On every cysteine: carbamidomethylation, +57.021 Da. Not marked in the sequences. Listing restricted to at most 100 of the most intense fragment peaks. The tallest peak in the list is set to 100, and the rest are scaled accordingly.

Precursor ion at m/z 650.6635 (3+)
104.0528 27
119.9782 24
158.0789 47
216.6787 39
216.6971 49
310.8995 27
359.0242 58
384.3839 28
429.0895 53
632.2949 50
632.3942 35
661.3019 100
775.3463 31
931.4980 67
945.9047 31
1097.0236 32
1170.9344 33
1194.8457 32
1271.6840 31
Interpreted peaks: 661.3019 = y6+, 775.3463 = y7+, 931.4980 = b8+, 1271.6840 = b11-H2O+, 104.0528 = imm. M
ID: HPLMELPLMINPTGCAR
Confidence: possible, 60%
Next best: something unlisted - possible, 40%
Measured neutral mass: 1948.969 Da

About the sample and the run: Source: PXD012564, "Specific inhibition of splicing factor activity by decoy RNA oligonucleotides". The sample comes from Homo sapiens. Conditions of this sample: strain: HEK293; material: nuclear extract; extract: biotinylated RNA oligonucleotide pull-down. Digestion was done with trypsin. The mass spectrometer was Q Exactive. Charge deconvolution was applied to those fragments whose charge was readable.